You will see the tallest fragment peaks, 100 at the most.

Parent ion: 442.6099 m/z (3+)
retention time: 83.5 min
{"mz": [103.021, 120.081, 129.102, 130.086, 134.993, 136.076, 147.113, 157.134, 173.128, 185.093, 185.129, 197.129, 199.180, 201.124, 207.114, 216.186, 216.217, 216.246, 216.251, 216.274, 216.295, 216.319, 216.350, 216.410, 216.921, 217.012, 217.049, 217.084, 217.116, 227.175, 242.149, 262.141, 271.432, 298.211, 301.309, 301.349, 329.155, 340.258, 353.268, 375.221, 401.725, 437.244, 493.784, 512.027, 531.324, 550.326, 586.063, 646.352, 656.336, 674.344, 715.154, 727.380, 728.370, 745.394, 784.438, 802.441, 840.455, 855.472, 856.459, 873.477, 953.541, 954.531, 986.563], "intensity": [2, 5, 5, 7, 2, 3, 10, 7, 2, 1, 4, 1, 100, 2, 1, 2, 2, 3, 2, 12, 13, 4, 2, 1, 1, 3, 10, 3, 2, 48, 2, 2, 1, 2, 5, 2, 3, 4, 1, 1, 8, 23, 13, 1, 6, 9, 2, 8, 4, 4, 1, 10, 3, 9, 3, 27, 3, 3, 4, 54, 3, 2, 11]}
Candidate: LLLLAGVDRLDK [0.99]
Mods: none; Mass error: +0.0 ppm; Share of listed intensity explained: 73%; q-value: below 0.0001; Taxon: Mus musculus; Order not shown by the fragments: G6-V7
What each peak is:
m/z 129.102: y1-H2O
m/z 130.086: y1-NH3
m/z 147.113: y1
m/z 157.134: int(LA-CO)
m/z 185.129: int(LA)
m/z 199.180: a2
m/z 227.175: b2
m/z 242.149: int(LAG)
m/z 262.141: y2
m/z 298.211: int(LLA)
m/z 340.258: b3
m/z 375.221: y3
m/z 401.725: y7²⁺
m/z 437.244: y8²⁺
m/z 493.784: y9²⁺
m/z 531.324: y4
m/z 550.326: y10²⁺
m/z 646.352: y5
m/z 784.438: y7-H2O
m/z 802.441: y7
m/z 855.472: y8-H2O
m/z 856.459: y8-NH3
m/z 873.477: y8
m/z 986.563: y9

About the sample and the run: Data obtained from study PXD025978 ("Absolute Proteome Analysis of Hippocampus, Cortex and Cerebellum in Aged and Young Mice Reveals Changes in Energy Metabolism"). Species sampled: Mus musculus. Sample conditions: strain: C57BL/10J; extract: SDS lysate, MED FASP LysC and trypsin digest. Cleaved with trypsin. Instrument: Q Exactive HF (fragmentation by HCD).